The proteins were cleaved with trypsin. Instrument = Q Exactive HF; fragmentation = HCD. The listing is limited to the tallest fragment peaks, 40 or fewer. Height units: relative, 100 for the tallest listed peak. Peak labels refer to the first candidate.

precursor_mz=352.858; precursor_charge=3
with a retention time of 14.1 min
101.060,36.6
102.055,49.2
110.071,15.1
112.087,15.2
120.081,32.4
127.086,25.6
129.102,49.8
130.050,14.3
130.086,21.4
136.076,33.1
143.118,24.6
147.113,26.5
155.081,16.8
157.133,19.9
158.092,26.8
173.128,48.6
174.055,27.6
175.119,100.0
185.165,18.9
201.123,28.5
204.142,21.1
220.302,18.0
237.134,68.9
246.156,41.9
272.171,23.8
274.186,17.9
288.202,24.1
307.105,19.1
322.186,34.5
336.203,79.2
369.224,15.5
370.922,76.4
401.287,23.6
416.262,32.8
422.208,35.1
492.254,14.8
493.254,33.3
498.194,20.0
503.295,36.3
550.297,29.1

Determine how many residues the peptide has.
Peptide length = 9 residues.

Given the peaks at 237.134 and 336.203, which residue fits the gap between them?
Observed 99.069, residue mass 99.068, matched to valine (V).

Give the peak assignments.
y1 (175.12), y2 (322.19), y4 (493.25), b2 (237.13), b3 (336.20), y1-NH3 (158.09), imm E (102.06), imm H (110.07), imm R-NH3 (112.09), imm F (120.08)

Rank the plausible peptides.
{"VHVVEGNFR": 0.98}

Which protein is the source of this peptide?
Laminin subunit alpha-3 (LAMA3, Q16787), residues 1585 to 1593.

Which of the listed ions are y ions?
y1, y2 and y4.

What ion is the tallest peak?
Peak at m/z 175.119, assigned y1: the last residue (R), charge 1+.